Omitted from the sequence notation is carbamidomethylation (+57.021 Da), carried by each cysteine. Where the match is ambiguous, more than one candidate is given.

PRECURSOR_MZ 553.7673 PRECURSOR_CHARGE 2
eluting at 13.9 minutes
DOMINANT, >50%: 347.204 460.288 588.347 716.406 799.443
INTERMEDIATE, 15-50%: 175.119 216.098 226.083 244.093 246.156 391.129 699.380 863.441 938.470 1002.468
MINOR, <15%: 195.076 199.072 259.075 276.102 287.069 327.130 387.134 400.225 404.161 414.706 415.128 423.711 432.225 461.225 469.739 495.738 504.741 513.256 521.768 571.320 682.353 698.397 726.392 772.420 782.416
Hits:
1) NEM[+15.9949]QQITAR: 99%
Mods: oxidation on M3
Formula: C43H75N15O17S
Calculated mass: 1105.5186 Da
Mass error: +1.3 ppm
Cleavages seen: 7 of 8
Peak annotations: 175.119 y1, 216.098 a2, 226.083 b2-H2O, 244.093 b2, 246.156 y2, 276.102 int. M[+15.9949]Q, 327.130 b3-CH4SO, 347.204 y3, 391.129 b3, 400.225 y7-CH4SO 2+, 404.161 int. M[+15.9949]QQ, 423.711 y7-NH3 2+, 432.225 y7 2+, 460.288 y4, 521.768 p-CH4SO 2+, 571.320 y5-NH3, 588.347 y5, 698.397 y6-H2O, 699.380 y6-NH3, 716.406 y6, 799.443 y7-CH4SO, 863.441 y7

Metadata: The sample analysed here came from Moorella thermoacetica ATCC 39073. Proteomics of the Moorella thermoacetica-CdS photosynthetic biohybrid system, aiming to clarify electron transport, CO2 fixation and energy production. Sample conditions: strain: ATCC 39073. The enzyme used for digestion was trypsin. Fragmentation: HCD; instrument: Orbitrap Fusion Lumos.